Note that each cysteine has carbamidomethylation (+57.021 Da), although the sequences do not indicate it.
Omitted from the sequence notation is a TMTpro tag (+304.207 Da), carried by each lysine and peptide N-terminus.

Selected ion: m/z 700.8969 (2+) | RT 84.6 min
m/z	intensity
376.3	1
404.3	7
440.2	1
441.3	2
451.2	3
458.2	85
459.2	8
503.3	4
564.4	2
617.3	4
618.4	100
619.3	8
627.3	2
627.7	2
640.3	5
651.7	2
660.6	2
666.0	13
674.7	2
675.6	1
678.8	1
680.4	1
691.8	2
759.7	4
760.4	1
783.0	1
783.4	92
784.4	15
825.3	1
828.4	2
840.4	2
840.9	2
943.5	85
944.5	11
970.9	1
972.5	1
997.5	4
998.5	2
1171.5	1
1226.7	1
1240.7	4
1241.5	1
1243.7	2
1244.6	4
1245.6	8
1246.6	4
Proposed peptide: VVDPLDPWR - 0.99
Modifications: only the fixed ones; Measured neutral mass: 1399.779 Da
Fragment ions:
458.2 → y3 +PWR
783.4 → y6 +PLD
997.5 → y8 +VD
404.3 → b1 +V
503.3 → b2 +V
618.4 → b3 +D
943.5 → b6 +PLD
1226.7 → b8 +PW
459.2 → y3 13C
619.3 → b3 13C
784.4 → y6 13C
944.5 → b6 13C
998.5 → y8 13C

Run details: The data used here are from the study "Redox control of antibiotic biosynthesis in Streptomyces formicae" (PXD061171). Sample: Streptomyces formicae. The sample: material: whole-cell biomass; medium: SFM agar; time: 5 days growth. Enzyme: trypsin. Recorded with CID fragmentation (instrument: Orbitrap Eclipse). Fragment masses are of low resolution, good to about 0.5 m/z.